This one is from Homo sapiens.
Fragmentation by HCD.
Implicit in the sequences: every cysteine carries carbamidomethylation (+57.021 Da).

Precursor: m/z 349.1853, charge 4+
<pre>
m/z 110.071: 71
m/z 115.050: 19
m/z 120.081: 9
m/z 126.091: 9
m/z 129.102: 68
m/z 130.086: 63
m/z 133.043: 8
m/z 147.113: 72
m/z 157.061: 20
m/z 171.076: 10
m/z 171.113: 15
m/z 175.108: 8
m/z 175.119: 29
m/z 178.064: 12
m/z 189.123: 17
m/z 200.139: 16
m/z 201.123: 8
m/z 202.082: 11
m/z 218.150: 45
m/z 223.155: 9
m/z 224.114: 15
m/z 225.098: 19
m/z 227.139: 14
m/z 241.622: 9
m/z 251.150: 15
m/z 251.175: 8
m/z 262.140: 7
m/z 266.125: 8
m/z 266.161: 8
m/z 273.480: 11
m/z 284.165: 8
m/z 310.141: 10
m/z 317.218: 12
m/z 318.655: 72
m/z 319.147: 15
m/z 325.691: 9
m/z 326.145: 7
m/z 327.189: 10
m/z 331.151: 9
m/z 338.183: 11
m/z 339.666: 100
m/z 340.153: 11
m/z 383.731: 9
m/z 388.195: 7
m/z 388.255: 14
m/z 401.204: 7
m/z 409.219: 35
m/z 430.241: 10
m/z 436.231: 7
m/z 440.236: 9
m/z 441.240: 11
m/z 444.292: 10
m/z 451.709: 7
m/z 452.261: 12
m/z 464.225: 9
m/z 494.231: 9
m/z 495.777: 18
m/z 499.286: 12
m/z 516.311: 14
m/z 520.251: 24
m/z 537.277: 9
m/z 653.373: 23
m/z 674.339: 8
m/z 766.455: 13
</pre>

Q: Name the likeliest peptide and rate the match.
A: SNTTSHLHQAVAK
P(correct): 99%

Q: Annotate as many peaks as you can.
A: 110.07 (H immonium) | 129.10 (y1-H2O) | 130.09 (y1-NH3) | 147.11 (y1) | 200.14 (y2-H2O) | 201.12 (y2-NH3) | 202.08 (b2) | 218.15 (y2) | 317.22 (y3) | 326.15 (int. TSH) | 327.19 (y6++) | 338.18 (int. SHL) | 383.73 (y7++) | 388.26 (y4) | 436.23 (y12+++) | 452.26 (y8++) | 495.78 (y9++) | 499.29 (y5-NH3) | 516.31 (y5) | 653.37 (y6) | 766.46 (y7)